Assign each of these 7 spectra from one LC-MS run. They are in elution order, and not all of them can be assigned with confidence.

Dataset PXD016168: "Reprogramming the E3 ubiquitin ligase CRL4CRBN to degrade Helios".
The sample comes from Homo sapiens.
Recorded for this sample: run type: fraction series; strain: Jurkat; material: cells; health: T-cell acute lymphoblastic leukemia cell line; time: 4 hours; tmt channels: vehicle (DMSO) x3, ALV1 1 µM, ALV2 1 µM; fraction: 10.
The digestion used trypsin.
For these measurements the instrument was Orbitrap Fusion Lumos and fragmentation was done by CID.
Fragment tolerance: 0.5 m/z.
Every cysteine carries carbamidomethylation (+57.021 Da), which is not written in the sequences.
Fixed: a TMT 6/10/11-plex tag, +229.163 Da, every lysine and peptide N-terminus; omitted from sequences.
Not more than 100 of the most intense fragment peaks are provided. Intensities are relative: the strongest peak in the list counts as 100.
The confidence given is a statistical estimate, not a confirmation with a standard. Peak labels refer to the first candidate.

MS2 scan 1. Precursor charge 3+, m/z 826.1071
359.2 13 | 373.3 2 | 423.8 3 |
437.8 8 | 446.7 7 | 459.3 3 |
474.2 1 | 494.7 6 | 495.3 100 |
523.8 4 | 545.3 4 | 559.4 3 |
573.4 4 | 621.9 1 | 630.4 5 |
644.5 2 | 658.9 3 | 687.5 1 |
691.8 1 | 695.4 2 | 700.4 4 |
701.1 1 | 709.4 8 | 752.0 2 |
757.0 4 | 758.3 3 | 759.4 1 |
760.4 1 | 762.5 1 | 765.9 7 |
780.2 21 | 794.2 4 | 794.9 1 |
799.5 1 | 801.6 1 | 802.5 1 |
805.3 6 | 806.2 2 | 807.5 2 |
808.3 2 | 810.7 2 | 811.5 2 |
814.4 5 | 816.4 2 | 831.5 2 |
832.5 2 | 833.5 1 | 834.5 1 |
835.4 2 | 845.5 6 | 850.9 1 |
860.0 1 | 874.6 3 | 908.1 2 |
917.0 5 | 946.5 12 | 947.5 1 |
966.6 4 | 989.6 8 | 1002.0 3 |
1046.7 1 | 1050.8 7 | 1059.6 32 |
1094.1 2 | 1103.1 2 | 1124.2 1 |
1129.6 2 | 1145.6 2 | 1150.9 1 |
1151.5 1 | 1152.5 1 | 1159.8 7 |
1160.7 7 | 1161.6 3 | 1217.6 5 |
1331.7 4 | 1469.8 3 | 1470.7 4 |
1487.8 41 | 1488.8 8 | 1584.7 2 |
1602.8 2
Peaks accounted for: y3 = 359.2; b4^2+ = 437.8; b5^2+ = 495.3; b6^2+ = 523.8; y5 = 545.3; a1 = 559.4; b7^2+ = 573.4; b8^2+ = 630.4; b2 = 644.5; b9^2+ = 658.9; b10-H2O^2+ = 700.4; b10^2+ = 709.4; b11-H2O^2+ = 757.0; b11^2+ = 765.9; b12-H2O^2+ = 807.5; b12^2+ = 816.4; y8 = 845.5; b4 = 874.6; y9 = 946.5; y9 M+1 = 947.5; b15^2+ = 966.6; b5 = 989.6; b16^2+ = 1002.0; b17^2+ or y10 = 1059.6; b18^2+ = 1103.1; y11 = 1160.7; y11 M+1 = 1161.6; y12 = 1217.6; y13 = 1331.7; y15-H2O = 1469.8; y15-NH3 = 1470.7; y15 = 1487.8; y15 M+1 = 1488.8; y16 = 1602.8
Likeliest peptide: KGTEN[+0.9840]GVNGTLTSNVADSPR (almost certain)
Explained intensity: 71%
Cleavages seen: 14 of 19
Taxon: Homo sapiens

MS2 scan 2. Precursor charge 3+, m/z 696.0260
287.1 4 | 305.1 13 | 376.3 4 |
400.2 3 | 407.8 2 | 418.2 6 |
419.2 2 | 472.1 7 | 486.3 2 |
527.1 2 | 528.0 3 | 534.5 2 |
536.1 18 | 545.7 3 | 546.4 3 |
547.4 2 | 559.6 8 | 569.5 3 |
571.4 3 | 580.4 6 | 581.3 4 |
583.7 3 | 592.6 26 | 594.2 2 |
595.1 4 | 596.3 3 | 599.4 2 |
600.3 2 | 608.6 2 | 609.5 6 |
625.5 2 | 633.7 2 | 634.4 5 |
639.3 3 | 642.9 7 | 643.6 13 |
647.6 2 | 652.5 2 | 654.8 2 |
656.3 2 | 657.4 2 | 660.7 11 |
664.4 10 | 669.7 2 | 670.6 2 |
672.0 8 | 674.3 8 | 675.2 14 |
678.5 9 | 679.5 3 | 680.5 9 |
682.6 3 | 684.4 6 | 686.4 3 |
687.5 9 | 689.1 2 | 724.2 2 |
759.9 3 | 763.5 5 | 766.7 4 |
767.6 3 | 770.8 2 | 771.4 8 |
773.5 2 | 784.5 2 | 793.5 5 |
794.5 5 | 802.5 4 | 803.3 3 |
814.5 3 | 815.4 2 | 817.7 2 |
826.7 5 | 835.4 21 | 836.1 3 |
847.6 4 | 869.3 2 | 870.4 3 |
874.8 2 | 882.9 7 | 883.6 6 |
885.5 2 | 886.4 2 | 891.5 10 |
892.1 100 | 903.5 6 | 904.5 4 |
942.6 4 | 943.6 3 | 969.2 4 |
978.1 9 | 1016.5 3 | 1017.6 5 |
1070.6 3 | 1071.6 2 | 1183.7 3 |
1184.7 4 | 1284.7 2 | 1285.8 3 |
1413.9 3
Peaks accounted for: y3 = 305.1; y4 = 418.2; y4 M+1 = 419.2; b7^2+ = 536.1; y5 = 546.4; b3 = 571.4; b8^2+ = 592.6; y6 = 674.3; b4 = 686.4; y7 = 802.5; b5 = 814.5; b5 M+1 = 815.4; b12^2+ = 835.4; b13^2+ = 891.5; y8 = 903.5; y8 M+1 = 904.5; b6 = 942.6; y9 = 1016.5; b7 = 1070.6; b7 M+1 = 1071.6; b8 = 1183.7; b9 = 1284.7
Likeliest peptide: VEIDQQQLTQQQLN[+0.9840]GN (more likely than not) or VEIDQQQLTQQQLNGN[+0.9840] (less likely)
Localization is not certain.
Taxon: Homo sapiens

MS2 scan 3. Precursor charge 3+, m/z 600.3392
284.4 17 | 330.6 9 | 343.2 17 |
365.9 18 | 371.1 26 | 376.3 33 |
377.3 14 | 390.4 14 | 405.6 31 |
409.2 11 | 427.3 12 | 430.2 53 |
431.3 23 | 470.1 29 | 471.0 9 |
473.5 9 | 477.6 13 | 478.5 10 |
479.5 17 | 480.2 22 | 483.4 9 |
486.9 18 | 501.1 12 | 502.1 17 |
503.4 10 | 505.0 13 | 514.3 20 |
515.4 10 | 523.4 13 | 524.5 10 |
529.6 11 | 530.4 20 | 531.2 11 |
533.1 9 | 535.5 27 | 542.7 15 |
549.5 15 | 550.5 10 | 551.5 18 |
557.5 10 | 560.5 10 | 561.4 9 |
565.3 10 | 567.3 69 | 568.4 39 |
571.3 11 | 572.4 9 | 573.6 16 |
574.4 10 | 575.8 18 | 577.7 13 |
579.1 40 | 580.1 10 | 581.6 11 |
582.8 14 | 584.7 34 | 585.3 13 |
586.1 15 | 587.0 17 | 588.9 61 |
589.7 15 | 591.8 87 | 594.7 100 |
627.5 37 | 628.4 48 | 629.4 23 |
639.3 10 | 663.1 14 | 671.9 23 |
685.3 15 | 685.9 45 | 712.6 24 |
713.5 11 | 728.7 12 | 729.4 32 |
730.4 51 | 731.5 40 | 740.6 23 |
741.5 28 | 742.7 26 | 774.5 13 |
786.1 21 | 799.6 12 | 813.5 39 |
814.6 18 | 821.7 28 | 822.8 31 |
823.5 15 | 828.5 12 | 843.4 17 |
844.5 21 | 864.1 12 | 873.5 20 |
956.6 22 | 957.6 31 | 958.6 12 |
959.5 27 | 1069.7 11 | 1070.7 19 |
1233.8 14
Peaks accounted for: y3 = 343.2; b2-NH3 = 427.3; y4 = 430.2; b8^2+ = 535.5; y5 = 567.3; prec-H2O^3+ = 594.7; b4 = 628.4; b4 M+1 = 629.4; y6 = 730.4; b5 = 741.5; b6 = 828.5; y7 = 843.4; b7 = 956.6; b8 = 1069.7
Likeliest peptide: N[+0.9840]VALLSQLYHSPAR (highly likely)
Explained intensity: 23%
Cleavages seen: 8 of 13
Taxon: Homo sapiens

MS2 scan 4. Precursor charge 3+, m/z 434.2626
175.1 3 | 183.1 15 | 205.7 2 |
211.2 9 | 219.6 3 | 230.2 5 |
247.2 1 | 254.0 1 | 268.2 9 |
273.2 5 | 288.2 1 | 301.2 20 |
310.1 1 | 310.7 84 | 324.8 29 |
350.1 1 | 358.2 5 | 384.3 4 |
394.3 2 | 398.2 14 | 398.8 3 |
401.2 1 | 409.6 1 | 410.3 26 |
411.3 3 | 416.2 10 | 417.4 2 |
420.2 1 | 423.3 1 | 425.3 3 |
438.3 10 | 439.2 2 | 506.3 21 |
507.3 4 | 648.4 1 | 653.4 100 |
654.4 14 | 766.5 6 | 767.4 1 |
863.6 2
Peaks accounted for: y1 = 175.1; b2^2+ = 219.6; b3^2+ = 268.2; a1 = 273.2; b1 = 301.2; b4^2+ = 324.8; b5^2+ = 398.2; a2 = 410.3; b2 = 438.3; b2 M+1 = 439.2; y4 = 506.3; b4 = 648.4; y5 = 653.4; y5 M+1 = 654.4; y6 = 766.5; y6 M+1 = 767.4; y7 = 863.6
Likeliest peptide: AHPLFAFLR (almost certain)
Explained intensity: 62%
Cleavages seen: 6 of 8
Taxon: Homo sapiens

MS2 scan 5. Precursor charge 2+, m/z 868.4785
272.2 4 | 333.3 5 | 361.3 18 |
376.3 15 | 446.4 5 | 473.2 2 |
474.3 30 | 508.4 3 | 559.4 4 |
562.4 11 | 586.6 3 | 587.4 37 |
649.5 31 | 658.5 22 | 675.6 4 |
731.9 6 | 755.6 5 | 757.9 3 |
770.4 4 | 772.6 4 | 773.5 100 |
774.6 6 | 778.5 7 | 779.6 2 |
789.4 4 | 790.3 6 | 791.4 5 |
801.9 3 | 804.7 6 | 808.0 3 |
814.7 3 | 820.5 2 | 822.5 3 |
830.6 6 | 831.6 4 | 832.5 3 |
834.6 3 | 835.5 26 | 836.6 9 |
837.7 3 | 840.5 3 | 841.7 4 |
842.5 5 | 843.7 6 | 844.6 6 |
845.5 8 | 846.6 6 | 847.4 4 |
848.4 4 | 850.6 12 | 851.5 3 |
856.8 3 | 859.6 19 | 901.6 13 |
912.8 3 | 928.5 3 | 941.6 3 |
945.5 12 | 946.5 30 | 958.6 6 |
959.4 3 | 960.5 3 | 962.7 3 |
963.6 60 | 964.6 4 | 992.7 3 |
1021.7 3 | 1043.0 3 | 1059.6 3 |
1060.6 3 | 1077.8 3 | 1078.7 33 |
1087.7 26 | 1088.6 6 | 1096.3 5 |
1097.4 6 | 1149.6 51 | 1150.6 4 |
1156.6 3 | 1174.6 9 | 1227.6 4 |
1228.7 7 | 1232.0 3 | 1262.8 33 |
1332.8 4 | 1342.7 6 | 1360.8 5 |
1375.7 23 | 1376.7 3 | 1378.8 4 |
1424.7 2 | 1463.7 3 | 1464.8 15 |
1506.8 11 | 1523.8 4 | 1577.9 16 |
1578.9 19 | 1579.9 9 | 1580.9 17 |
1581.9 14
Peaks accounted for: a1 = 333.3; b1 = 361.3; y1 = 376.3; a2 = 446.4; b2 = 474.3; a3 = 559.4; y2 = 562.4; b3 = 587.4; y3 = 649.5; b4 = 658.5; b5 = 773.5; b5 M+1 = 774.6; y4 = 778.5; y4 M+1 = 779.6; y5 = 835.5; y5 M+1 = 836.6; prec-H2O^2+ = 859.6; b6 = 901.6; b7-NH3 = 941.6; y6-H2O = 945.5; y6-NH3 = 946.5; b7 = 958.6; b7 M+1 = 959.4; y6 = 963.6; y6 M+1 = 964.6; a8 = 1059.6; y7 = 1078.7; b8 = 1087.7; b8 M+1 = 1088.6; y8 = 1149.6; y8 M+1 = 1150.6; b9-H2O = 1156.6; b9 = 1174.6; y9 = 1262.8; a10 = 1332.8; b10-H2O = 1342.7; b10 = 1360.8; y10 = 1375.7; y10 M+1 = 1376.7
Likeliest peptide: MLLADQGQ[+0.9840]SWK (almost certain)
Explained intensity: 68%
Cleavages seen: 10 of 10
Taxon: Homo sapiens

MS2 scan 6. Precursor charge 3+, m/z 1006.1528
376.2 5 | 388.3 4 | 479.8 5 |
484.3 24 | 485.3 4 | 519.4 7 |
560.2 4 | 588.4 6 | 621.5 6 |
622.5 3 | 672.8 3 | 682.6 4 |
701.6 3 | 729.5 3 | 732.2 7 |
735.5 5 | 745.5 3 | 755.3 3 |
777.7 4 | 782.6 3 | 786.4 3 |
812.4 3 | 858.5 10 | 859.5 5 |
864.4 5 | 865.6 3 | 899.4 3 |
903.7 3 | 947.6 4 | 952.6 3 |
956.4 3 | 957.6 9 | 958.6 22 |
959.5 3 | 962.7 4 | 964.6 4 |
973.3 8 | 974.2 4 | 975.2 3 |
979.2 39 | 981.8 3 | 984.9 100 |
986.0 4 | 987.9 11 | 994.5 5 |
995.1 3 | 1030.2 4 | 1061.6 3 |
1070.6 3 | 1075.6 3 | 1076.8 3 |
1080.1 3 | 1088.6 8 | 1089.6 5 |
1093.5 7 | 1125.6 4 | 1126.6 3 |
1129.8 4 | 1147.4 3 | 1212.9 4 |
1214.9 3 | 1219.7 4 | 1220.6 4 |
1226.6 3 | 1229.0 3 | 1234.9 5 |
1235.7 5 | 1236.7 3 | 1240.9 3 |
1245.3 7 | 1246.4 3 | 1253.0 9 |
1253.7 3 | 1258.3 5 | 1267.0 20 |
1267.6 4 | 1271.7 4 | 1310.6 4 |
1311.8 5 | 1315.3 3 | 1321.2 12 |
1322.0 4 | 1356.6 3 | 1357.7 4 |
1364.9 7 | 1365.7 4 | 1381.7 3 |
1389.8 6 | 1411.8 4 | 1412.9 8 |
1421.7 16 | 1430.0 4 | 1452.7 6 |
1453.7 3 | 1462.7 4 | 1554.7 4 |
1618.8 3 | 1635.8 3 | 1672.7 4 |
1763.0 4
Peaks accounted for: b2 = 388.3; y4 = 484.3; y4 M+1 = 485.3; b3 = 519.4; y5 = 621.5; y5 M+1 = 622.5; b5 = 729.5; y6 = 735.5; b6 = 858.5; b6 M+1 = 859.5; y7 = 864.4; y7 M+1 = 865.6; b7 = 957.6; y16^2+ = 964.6; b8 = 1088.6; b8 M+1 = 1089.6; y9 = 1125.6; y9 M+1 = 1126.6; b9 = 1219.7; y10 = 1253.7; b20^2+ = 1267.0; y11 = 1381.7; y12 = 1452.7; y12 M+1 = 1453.7; b11 = 1462.7; b14 = 1763.0
Likeliest peptide: SAMPIEVMMNETAQQNM[+15.9949]ENHPVIR picked at isotope +1 (more likely than not) or SAMPIEVMMNETAQ[+0.9840]QNM[+15.9949]ENHPVIR (less likely)
Deamidation and a 13C precursor both add about 1 Da.
Taxon: Homo sapiens

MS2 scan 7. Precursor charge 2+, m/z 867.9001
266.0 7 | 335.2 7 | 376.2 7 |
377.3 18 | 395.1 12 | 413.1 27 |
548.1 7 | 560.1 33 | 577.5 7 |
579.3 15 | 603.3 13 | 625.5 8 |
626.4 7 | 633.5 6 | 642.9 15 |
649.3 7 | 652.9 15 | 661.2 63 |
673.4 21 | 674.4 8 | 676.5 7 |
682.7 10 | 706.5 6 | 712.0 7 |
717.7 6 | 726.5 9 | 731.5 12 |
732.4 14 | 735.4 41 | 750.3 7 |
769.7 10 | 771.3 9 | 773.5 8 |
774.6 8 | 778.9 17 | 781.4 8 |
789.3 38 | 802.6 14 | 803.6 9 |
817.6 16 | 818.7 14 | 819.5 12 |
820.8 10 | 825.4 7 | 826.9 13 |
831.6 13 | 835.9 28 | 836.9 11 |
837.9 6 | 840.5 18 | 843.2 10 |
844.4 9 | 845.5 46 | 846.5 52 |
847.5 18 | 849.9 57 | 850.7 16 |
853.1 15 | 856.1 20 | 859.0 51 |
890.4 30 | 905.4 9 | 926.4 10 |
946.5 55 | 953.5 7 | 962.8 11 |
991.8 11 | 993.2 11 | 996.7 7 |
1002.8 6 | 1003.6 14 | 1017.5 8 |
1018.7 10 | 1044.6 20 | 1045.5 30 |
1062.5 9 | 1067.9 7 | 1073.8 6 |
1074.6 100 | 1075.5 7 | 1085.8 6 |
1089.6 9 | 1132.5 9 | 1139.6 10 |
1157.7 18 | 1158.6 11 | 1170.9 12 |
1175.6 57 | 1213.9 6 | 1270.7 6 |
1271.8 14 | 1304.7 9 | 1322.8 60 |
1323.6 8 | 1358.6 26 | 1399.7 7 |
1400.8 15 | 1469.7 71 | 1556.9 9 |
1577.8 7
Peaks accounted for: y2 = 266.0; b1 = 377.3; y3-H2O = 395.1; y3 = 413.1; y4 = 560.1; b3 = 603.3; y5 = 661.2; b4 = 732.4; y6-H2O = 771.3; y6 = 789.3; a5 = 817.6; b5 = 845.5; prec-H2O^2+ = 859.0; y7 = 890.4; b6 = 946.5; y8 = 1003.6; b7 = 1074.6; b7 M+1 = 1075.5; y9 = 1132.5; b8-H2O = 1157.7; b8 = 1175.6; b9-H2O = 1304.7; b9 = 1322.8; y11 = 1358.6; b10 = 1469.7; b11 = 1556.9
Likeliest peptide: FPEELTQTFM[+15.9949]SC (almost certain)
Explained intensity: 47%
Cleavages seen: 10 of 11
Taxon: Homo sapiens